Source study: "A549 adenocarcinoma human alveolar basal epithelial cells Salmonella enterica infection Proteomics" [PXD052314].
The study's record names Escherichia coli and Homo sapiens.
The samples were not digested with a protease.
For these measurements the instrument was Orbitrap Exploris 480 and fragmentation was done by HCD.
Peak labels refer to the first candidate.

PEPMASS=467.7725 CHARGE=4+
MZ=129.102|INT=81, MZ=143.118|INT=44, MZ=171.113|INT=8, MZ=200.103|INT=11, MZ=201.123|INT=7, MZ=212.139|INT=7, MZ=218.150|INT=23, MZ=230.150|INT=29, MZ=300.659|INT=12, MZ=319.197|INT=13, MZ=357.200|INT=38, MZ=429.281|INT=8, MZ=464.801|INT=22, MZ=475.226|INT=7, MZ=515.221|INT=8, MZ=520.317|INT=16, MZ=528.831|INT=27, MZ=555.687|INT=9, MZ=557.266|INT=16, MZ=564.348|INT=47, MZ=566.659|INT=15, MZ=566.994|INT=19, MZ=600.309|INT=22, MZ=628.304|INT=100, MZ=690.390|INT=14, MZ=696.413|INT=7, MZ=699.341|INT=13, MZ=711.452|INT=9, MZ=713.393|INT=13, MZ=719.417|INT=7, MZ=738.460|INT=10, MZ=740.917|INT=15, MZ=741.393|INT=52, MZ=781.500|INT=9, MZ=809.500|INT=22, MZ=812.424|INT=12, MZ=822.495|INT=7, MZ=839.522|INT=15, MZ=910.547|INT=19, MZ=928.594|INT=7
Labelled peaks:
| m/z | ion |
|---|---|
| 143.12 | a2 |
| 171.11 | b2 |
| 200.10 | int AQ |
| 201.12 | y2-NH3 |
| 212.14 | int TK-H2O |
| 218.15 | y2 |
| 230.15 | int TK |
| 319.20 | y3 |
| 429.28 | y8^2 |
| 464.80 | y9^2 |
| 520.32 | y10-NH3^2 |
| 528.83 | y10^2 |
| 557.27 | b5 |
| 564.35 | y11^2 |
| 566.66 | y16^3 |
| 566.99 | y16^3+i |
| 600.31 | a6 |
| 628.30 | b6 |
| 713.39 | a7 |
| 741.39 | b7 |
| 812.42 | b8 |
| 928.59 | y9 |
Peptide matches:
* GIDRDAIAQAVRGLITKA, probability 99%
Chemical formula: C80H142N26O25
Calculated mass: 1867.0639 Da
Mass error: -1.6 ppm
Intensity explained: 63%
Cleavages seen: 9 of 17
From protein: Transketolase (TKT, P29401)
Residues: 606-623
Protein's organism: Homo sapiens
Precursor neutral mass: 1867.061 Da
Residues whose order the peaks leave open: G1-I2, D3-D5, V11-I15, K17-A18